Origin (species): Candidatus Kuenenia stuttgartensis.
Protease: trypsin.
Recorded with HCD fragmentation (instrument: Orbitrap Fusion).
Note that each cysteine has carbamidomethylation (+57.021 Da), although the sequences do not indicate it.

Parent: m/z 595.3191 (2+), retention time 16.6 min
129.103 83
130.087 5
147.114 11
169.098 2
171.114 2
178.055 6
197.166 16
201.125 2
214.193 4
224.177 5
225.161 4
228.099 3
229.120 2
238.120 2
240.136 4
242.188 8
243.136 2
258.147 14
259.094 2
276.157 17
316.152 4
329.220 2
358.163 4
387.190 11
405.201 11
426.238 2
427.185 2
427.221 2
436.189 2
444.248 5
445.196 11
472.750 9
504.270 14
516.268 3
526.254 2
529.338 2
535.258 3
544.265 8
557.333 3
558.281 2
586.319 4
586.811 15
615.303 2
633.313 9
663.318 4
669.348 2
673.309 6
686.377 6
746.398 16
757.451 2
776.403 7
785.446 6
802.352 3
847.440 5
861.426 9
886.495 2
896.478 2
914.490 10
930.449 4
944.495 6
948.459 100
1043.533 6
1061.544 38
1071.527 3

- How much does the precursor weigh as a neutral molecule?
  Mass (neutral) 1188.624 Da, computed as (m/z − 1.00728) × 2.

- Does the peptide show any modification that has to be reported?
  No modifications to list.

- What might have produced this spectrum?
  KISDIEVEEK - 0.99

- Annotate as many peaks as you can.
  129.103 -> y1-18; 130.087 -> y1-17; 147.114 -> y1; 201.125 -> IS internal; 214.193 -> a2; 224.177 -> b2-18; 225.161 -> b2-17; 229.120 -> DI internal; 242.188 -> b2; 243.136 -> IE internal; 258.147 -> y2-18; 259.094 -> EE internal; 276.157 -> y2; 316.152 -> ISD internal; 329.220 -> b3; 358.163 -> DIE internal; 387.190 -> y3-18; 405.201 -> y3; 426.238 -> b4-18; 427.221 -> b4-17; 444.248 -> b4; 445.196 -> SDIE internal; 504.270 -> y4; 529.338 -> a5; 557.333 -> b5; 586.319 -> precursor-18^2; 586.811 -> precursor-17^2; 615.303 -> y5-18; 633.313 -> y5; 669.348 -> b6-17; 686.377 -> b6; 746.398 -> y6; 757.451 -> a7; 785.446 -> b7; 861.426 -> y7; 886.495 -> a8; 896.478 -> b8-18; 914.490 -> b8; 930.449 -> y8-18; 948.459 -> y8; 1043.533 -> b9; 1061.544 -> y9
Looks chimeric with: GTSPALQVCEK/2 at m/z 595.30, with 436.189 -> y3; 535.258 -> y4; 663.318 -> y5; 776.403 -> y6; 847.440 -> y7; 944.495 -> y8